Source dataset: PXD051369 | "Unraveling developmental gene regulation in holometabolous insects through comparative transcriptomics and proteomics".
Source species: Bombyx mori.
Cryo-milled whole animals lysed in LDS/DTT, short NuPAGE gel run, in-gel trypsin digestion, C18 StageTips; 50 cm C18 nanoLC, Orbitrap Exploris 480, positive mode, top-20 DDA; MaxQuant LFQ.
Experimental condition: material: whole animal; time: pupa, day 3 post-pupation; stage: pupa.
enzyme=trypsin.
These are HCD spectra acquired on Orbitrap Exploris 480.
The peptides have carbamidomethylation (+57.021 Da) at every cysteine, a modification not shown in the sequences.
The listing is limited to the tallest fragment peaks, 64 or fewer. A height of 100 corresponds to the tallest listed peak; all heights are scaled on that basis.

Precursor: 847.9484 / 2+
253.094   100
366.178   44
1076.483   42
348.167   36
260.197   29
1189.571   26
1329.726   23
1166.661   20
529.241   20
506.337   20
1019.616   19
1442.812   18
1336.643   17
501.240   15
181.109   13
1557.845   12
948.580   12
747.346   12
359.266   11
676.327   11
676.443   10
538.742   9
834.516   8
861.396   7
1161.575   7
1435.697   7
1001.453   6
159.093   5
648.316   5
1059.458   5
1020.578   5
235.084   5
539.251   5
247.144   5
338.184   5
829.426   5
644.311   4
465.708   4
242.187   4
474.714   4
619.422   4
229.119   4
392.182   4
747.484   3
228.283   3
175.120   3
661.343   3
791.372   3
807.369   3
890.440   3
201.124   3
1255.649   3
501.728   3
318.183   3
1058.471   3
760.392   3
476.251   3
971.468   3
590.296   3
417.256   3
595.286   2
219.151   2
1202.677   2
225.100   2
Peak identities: 260.197 -> y2; 359.266 -> y3; 506.337 -> y4; 619.422 -> y5; 676.443 -> y6; 747.484 -> y7; 834.516 -> y8; 1166.661 -> y11; 1329.726 -> y12; 1442.812 -> y13; 1557.845 -> y14; 253.094 -> b2; 366.178 -> b3; 529.241 -> b4; 747.346 -> b6; 861.396 -> b7; 474.714 -> b8²⁺; 1076.483 -> b10; 538.742 -> b10²⁺; 1189.571 -> b11; 595.286 -> b11²⁺; 1336.643 -> b12; 1435.697 -> b13; 242.187 -> y2-H2O; 235.084 -> b2-H2O; 348.167 -> b3-H2O; 465.708 -> b8-H2O²⁺; 1001.453 -> b9-H2O; 501.728 -> b9-NH3²⁺; 1058.471 -> b10-H2O; 1059.458 -> b10-NH3; 225.100 -> a2; 338.184 -> a3; 1161.575 -> a11; 201.124 -> DI-CO internal; 219.151 -> FV-CO internal; 229.119 -> DI internal; 247.144 -> FV internal; 318.183 -> GIF internal; 392.182 -> DIY internal; 539.251 -> DIYF internal
Proposed sequence: HDIYFANSAGIFVLK 0.99
Mods: none
Precursor mass error: -0.3 ppm
Explained intensity: 81%
Bond coverage: 12 of 14
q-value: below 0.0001
Source protein: Ommochrome-binding protein-like (A0A8R2QZG2)
Taxon: Bombyx mori